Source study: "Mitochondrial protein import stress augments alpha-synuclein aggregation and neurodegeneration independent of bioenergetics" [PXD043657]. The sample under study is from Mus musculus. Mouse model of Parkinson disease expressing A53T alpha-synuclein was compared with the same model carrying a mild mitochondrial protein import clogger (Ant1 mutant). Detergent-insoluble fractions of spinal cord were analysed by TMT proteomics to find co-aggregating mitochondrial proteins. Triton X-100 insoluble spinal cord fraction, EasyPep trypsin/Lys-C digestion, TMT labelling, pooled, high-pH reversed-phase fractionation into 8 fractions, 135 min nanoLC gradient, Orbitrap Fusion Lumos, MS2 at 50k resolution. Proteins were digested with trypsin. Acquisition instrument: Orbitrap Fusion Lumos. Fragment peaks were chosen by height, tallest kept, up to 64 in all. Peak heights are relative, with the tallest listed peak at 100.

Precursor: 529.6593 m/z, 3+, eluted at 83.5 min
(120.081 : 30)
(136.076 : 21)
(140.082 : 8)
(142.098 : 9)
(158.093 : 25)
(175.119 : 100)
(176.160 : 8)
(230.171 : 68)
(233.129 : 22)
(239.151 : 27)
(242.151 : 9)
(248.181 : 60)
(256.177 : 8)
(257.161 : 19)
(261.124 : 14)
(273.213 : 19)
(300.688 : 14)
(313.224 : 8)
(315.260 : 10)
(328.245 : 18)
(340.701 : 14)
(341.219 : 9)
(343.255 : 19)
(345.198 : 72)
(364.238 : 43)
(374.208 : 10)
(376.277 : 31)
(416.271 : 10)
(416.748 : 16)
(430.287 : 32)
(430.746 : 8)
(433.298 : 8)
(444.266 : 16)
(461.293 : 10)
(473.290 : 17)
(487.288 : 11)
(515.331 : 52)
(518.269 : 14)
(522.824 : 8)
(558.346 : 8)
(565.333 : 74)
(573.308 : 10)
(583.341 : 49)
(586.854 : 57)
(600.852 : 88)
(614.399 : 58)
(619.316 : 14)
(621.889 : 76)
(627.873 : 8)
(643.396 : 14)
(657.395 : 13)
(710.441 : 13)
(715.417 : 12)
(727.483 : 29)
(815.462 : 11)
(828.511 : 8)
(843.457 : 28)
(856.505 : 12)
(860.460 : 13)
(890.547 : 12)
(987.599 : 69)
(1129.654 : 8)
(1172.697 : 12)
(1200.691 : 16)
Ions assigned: 175.119 y1 +R, 515.331 y5, 614.399 y6 +V, 727.483 y7 +I, 890.547 y8 +Y, 987.599 y9 +P, 621.889 y11^2+ +VR, 345.198 b1 +[TMT6plex]-D, 444.266 b2 +V, 300.688 b3^2+ +R, 430.746 b5^2+ +PY, 487.288 b6^2+ +I, 1129.654 b8 +VG, 565.333 b8^2+, 1200.691 b9 +A, 600.852 b9^2+, 657.395 b10^2+ +I, 158.093 y1-17, 256.177 y2-18, 257.161 y2-17, 583.341 b3-17, 340.701 b4-17^2+, 843.457 b5-17, 416.271 a2, 1172.697 a9, 233.129 int(PY-28), 242.151 int(GAI), 261.124 int(PY), 341.219 int(IVGA), 374.208 int(PYI), 136.076 imm. Y, 230.171 cleaved tag
First choice: [TMT6plex]-DVRPYIVGAIVR (near certain, 99%)
Modifications: a TMT 6/10/11-plex tag on the N-terminus
Calculated monoisotopic mass: 1585.9507 Da
Mass error: +3.4 ppm
Explained intensity: 64%
Bond coverage: 11 of 11
Protein's organism: Mus musculus